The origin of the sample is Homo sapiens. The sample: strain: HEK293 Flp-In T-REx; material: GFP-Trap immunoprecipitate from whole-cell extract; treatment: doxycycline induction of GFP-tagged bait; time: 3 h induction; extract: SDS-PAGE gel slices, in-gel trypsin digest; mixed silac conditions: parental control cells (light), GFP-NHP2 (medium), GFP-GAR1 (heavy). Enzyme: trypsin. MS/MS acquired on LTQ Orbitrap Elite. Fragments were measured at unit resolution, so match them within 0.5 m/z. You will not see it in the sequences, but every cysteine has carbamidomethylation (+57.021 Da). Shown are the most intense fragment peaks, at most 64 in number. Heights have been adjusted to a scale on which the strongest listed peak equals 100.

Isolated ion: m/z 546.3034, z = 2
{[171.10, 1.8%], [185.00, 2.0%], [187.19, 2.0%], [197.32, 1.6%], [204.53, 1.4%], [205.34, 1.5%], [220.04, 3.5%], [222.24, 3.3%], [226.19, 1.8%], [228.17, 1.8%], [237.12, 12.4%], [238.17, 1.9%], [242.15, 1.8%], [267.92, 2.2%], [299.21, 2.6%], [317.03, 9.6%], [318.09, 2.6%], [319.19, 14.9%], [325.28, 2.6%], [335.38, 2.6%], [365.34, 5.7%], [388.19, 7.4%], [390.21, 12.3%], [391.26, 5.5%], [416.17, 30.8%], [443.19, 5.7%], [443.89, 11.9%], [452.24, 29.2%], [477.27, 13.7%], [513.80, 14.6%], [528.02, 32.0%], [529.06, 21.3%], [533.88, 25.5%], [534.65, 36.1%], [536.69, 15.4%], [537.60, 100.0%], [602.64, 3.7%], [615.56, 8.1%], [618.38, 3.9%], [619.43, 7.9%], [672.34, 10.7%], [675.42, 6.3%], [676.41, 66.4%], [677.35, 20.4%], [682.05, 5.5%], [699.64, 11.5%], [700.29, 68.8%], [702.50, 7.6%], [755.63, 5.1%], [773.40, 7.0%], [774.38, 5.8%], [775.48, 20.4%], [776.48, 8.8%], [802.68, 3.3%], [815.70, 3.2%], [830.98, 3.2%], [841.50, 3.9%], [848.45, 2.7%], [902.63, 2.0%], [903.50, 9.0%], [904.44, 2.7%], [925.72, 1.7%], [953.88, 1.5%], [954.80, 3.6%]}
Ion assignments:
y2	222.24
y3	319.19
y4	390.21
y5	477.27
y7	619.43
y8	676.41
y9	775.48
y10	903.50
y10^2	452.24
b3	317.03
b4	416.17
b9	773.40
b2-H2O	171.10
b3-H2O	299.21
precursor-H2O^2	537.60
y8+i	677.35
y9+i	776.48
y10+i	904.44
Proposed peptide: TSQVGAASAPAK(+4)
Reliability: 99%
Lower-ranked matches: n/a
Chemical formula: C45H74[2H]4N14O17 | Precursor error: +0.2 ppm | Share of listed intensity explained: 48% | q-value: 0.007 | Protein: Treacle protein (TCOF1, Q13428) | Protein positions: 368-379 | Organism: Homo sapiens